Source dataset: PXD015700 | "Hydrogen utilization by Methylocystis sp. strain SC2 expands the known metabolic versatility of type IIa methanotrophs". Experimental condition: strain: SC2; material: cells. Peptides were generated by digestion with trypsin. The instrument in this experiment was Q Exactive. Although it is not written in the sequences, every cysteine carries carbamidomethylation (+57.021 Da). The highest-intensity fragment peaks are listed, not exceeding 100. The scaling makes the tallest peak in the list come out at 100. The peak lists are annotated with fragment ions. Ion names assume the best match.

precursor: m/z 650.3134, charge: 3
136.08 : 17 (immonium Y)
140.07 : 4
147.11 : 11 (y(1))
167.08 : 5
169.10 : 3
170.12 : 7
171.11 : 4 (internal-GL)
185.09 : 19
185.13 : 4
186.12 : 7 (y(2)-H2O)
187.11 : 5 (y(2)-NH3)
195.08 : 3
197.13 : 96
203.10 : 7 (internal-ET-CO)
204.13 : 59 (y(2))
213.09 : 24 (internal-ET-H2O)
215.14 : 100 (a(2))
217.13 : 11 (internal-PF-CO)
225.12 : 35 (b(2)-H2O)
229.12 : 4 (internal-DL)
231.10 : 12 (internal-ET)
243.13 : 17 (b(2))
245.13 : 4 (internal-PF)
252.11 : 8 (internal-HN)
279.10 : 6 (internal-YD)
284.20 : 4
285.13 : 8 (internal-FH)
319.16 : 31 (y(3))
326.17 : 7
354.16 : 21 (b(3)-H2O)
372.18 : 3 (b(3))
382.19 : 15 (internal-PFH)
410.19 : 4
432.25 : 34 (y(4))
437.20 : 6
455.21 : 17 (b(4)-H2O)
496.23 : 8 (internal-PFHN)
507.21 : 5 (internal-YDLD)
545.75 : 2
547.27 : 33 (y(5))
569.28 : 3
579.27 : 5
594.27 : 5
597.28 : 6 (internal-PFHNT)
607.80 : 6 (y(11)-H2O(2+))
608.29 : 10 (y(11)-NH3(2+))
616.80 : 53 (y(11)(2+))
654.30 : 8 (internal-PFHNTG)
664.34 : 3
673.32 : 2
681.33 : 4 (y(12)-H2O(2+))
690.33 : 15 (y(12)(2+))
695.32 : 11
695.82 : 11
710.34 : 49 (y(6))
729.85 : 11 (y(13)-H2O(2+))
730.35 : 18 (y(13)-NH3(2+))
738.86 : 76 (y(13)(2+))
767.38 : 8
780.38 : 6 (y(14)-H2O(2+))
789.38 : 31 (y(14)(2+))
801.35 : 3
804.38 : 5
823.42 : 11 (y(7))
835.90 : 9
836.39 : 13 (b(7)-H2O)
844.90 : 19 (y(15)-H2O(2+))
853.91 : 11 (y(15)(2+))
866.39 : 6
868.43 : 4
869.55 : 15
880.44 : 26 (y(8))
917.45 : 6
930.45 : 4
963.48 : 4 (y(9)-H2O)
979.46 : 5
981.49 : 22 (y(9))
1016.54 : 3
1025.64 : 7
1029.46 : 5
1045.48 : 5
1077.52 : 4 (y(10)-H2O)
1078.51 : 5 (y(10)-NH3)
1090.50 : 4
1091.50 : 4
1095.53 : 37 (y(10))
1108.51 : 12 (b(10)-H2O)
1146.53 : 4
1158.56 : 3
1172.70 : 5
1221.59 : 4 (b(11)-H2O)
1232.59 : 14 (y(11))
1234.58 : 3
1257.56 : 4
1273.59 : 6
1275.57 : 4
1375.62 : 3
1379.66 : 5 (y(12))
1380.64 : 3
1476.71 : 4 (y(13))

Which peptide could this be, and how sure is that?
EIETPFHNTGLYDLDGK
Assignment confidence: very strong, 99%
Other contenders: none

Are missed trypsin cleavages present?
Zero missed sites.

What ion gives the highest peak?
m/z 215.14: a(2), the first 2 residues (EI), charge 1+, minus CO.

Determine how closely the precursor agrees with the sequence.
Theoretical m/z = 650.3144, thus error = -1.6 ppm.